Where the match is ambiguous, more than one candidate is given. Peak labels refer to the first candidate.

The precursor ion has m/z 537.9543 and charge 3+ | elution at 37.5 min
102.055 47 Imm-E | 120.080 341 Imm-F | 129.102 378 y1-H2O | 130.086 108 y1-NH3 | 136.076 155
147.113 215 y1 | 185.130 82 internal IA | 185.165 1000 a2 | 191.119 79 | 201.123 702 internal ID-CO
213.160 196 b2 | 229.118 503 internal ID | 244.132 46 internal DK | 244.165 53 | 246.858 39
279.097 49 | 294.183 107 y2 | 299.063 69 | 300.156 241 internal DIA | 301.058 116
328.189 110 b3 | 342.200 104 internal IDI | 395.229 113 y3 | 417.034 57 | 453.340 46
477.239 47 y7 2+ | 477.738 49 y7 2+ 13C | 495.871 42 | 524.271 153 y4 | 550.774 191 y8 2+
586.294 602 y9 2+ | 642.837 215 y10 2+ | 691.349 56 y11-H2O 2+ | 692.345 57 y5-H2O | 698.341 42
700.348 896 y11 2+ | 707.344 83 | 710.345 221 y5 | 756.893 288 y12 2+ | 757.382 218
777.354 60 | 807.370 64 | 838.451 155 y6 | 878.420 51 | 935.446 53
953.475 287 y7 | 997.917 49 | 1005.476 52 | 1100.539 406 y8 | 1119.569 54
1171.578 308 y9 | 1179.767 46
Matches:
1. VIDIAFDKWETFK, 99%
Modified residues: none; Molecular formula: C78H114N16O21; Intensity explained: 85%; Bond coverage: 12 of 12; Source protein: ATP-grasp fold domain protein, DUF201-type (Celly_2615, F0R9T7); Protein's organism: Cellulophaga lytica; Neutral mass: 1610.841 Da

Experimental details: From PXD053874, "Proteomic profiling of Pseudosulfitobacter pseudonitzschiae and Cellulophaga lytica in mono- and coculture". The study's record names Cellulophaga lytica and Pseudosulfitobacter pseudonitzschiae. Sample details: material: cells from agar colonies; medium: RMAR agar (1.2% agar). For digestion, trypsin was used. Instrument: Orbitrap Exploris 480, HCD.